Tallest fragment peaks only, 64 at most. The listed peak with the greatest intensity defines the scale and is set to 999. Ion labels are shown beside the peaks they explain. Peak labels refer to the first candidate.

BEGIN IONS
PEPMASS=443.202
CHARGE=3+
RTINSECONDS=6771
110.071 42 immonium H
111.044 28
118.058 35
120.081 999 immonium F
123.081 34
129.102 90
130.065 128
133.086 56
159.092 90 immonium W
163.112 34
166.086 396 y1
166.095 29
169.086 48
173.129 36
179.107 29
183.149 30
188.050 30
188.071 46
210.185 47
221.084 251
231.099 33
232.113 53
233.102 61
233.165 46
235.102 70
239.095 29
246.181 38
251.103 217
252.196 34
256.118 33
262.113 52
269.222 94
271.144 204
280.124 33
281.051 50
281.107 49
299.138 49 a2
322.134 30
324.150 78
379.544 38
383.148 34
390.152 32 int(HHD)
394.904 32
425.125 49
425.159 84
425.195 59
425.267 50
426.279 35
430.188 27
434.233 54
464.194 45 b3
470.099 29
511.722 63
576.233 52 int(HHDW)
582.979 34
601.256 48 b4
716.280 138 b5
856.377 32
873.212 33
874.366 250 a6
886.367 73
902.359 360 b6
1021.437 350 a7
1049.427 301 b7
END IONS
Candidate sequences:
1. YYHHDWFIF (near certain)
Molecular formula: C69H78N14O14
Calculated monoisotopic mass: 1326.5822 Da
Intensity explained: 52%
Bonds covered: 6 of 8
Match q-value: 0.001
From protein: H(+)/Cl(-) exchange transporter 3 (CLCN3, P51790)
Protein positions: 550-558
Protein's organism: Homo sapiens
Residues the ladder does not order: Y1-H3

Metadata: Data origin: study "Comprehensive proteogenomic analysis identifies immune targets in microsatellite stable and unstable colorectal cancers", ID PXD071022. The sample was taken from Homo sapiens. Conditions of this sample: material: primary tumor tissue (colon); clinical group: colorectal adenocarcinoma; extract: HLA class I peptides (W6/32 immunoprecipitation). The peptides were analyzed without enzymatic digestion. The data come from Orbitrap Ascend.